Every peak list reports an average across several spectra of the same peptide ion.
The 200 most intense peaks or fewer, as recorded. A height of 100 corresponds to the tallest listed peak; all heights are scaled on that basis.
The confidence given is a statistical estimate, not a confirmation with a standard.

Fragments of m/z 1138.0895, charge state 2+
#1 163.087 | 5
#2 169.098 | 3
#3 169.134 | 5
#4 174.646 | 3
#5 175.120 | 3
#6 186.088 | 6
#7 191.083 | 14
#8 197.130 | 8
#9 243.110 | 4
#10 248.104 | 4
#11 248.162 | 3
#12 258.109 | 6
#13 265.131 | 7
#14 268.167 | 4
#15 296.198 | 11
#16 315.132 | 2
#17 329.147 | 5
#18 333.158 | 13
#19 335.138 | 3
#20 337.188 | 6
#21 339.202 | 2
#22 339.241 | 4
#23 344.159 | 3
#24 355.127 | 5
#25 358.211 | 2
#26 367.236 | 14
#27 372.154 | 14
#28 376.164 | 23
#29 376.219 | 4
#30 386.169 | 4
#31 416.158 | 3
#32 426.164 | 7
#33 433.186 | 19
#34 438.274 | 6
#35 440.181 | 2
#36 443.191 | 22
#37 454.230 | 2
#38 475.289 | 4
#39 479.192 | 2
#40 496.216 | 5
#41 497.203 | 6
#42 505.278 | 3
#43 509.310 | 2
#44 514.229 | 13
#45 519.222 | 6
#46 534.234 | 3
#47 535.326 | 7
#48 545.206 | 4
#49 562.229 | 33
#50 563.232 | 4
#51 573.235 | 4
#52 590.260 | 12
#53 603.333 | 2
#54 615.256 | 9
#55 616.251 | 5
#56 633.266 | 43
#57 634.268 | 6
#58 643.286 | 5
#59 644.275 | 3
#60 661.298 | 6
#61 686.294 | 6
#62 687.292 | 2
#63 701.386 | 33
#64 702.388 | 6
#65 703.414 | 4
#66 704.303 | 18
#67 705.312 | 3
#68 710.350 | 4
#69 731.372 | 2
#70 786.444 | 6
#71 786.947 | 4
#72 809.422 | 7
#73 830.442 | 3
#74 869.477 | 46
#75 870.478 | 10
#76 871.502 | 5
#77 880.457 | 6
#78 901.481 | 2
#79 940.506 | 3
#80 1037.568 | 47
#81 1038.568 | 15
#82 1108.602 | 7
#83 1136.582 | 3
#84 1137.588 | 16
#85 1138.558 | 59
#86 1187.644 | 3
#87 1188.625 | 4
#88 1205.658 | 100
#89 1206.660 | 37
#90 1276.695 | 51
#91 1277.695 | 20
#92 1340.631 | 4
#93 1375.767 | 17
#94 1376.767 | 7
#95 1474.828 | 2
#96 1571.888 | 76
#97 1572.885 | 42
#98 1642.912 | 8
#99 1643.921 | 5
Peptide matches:
  [Carbamyl]-FGQGEAAPVVAPAPAPAPEVQTK (99%)
Modifications: carbamylation on the N-terminus; Theoretical neutral mass: 2274.1644 Da; Bond coverage: 19 of 22; Protein's organism: Escherichia coli; Residues the ladder does not order: P16-A17, P18-E19, T22-K23
Fragment ions: a1+ (163.087) | internal AP (169.098) | internal PV-CO (169.134) | internal GQ (186.088) | b1+ (191.083) | internal PV (197.130) | internal GQG (243.110) | b2+ (248.104) | y2+ (248.162) | internal GEA (258.109) | internal APV (268.167) | internal PVV (296.198) | internal QGE (315.132) | internal GEAA (329.147) | internal APAP (337.188) | internal AAPV (339.202) | y3-H2O+ (358.211) | internal APVV (367.236) | internal GQGE (372.154) | b3+ (376.164) | y3+ (376.219) | internal QGEA (386.169) | b4-NH3+ (416.158) | b4+ (433.186) | internal PEVQ (454.230) | y4+ (475.289) | internal PAPAPA (505.278) | a5+ (534.234) | internal PVVAPA (535.326) | b5-NH3+ (545.206) | b5+ (562.229) | b5+ iso1 (563.232) | y12++ (603.333) | b6-H2O+ (615.256) | b6-H2O+ iso1 (616.251) | b6+ (633.266) | b6+ iso1 (634.268) | b7-H2O+ (686.294) | b7-H2O+ iso1 (687.292) | y6+ (701.386) | y6+ iso1 (702.388) | b7+ (704.303) | b7+ iso1 (705.312) | y16++ (786.444) | y16++ iso1 (786.947) | y8+ (869.477) | y8+ iso1 (870.478) | y9+ (940.506) | y10+ (1037.568) | y10+ iso1 (1038.568) | y11+ (1108.602) | y12-H2O+ (1187.644) | y12-NH3+ (1188.625) | y12+ (1205.658) | y12+ iso1 (1206.660) | y13+ (1276.695) | y13+ iso1 (1277.695) | y14+ (1375.767) | y14+ iso1 (1376.767) | y15+ (1474.828) | y16+ (1571.888) | y16+ iso1 (1572.885) | y17+ (1642.912) | y17+ iso1 (1643.921)

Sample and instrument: The sample under study is from Escherichia coli. Peptides were fragmented with HCD.